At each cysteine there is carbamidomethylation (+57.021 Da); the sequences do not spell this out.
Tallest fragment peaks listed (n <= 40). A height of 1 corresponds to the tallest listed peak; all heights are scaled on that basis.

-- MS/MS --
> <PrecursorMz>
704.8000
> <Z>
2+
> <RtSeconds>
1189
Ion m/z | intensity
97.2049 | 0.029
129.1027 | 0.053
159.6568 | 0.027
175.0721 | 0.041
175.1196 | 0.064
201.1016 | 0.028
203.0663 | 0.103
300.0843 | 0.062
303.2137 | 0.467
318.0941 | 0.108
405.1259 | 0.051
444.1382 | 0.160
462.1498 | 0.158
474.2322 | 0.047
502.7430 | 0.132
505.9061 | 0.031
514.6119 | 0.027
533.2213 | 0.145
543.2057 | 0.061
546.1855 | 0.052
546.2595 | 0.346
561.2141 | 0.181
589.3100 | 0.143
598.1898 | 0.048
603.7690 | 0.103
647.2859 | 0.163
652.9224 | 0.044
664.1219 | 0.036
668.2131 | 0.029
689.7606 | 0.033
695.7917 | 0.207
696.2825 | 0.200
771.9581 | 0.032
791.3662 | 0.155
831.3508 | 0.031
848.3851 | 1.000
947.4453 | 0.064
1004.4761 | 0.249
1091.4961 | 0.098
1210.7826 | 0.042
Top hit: DSDSGVGSDNGDKR (99%)
Modifications: none | Calculated monoisotopic mass: 1407.5862 Da | Mass error: -0.6 ppm | From protein: Leucine-rich repeat and calponin homology domain-containing protein 1 (LRCH1, Q9Y2L9) | Taxon: Homo sapiens | Residues whose order the peaks leave open: S8-D9, N10-D12
Identified fragments: 175.0721: a(2); 175.1196: y(1); 203.0663: b(2); 300.0843: b(3)-H2O; 303.2137: y(2); 318.0941: b(3); 405.1259: b(4); 444.1382: b(5)-H2O; 462.1498: b(5); 474.2322: y(9)^2+; 502.7430: y(10)^2+; 533.2213: a(6); 543.2057: b(6)-H2O; 546.2595: y(11)^2+; 561.2141: b(6); 589.3100: y(5); 603.7690: y(12)^2+; 647.2859: y(13)^2+; 695.7917: p-H2O^2+; 696.2825: p-NH3^2+; 791.3662: y(7); 831.3508: y(8)-NH3; 848.3851: y(8); 947.4453: y(9); 1004.4761: y(10); 1091.4961: y(11)

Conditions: Sample organism: Homo sapiens. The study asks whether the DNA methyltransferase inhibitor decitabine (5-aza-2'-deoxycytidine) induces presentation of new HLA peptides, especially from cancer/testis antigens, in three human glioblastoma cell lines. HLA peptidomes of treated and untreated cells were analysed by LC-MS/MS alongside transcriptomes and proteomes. Conditions of this sample: material: glioblastoma cell line cells. Fragmented by HCD.